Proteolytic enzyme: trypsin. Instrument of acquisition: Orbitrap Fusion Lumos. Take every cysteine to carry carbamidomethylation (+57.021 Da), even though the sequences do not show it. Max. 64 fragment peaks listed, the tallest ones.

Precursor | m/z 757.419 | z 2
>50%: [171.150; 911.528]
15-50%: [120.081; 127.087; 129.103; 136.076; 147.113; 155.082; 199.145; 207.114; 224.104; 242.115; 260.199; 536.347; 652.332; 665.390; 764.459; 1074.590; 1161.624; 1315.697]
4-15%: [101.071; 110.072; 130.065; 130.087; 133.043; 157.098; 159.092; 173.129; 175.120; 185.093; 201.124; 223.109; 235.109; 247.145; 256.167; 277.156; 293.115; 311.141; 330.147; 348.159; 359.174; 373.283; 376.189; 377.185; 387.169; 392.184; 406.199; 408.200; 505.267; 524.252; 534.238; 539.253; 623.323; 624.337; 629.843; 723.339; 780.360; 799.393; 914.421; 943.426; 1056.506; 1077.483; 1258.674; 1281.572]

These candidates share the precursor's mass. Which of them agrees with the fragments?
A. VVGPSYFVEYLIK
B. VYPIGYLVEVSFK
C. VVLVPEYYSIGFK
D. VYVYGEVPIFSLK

A, sequence VVGPSYFVEYLIK. How many b and y ions does each candidate match? 14 for A, 1 for B, 3 for C and 2 for D.

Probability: 0.99
Assigned peaks:
  120.081 F immonium
  127.087 GP-CO internal
  129.103 y1-H2O
  130.087 y1-NH3
  136.076 Y immonium
  147.113 y1
  155.082 GP internal
  157.098 VG internal
  171.150 a2
  185.093 PS internal
  199.145 b2
  224.104 GPS-H2O internal
  242.115 GPS internal
  247.145 FV internal
  256.167 b3
  260.199 y2
  277.156 YL internal
  293.115 EY internal
  311.141 YF internal
  330.147 PSY-H2O internal
  348.159 PSY internal
  373.283 y3
  376.189 FVE internal
  392.184 VEY internal
  406.199 EYL internal
  505.267 VEYL internal
  536.347 y4
  539.253 YFVE internal
  629.843 y10^2+
  665.390 y5
  723.339 PSYFVE internal
  764.459 y6
  911.528 y7
  1074.590 y8
  1161.624 y9
  1258.674 y10
  1315.697 y11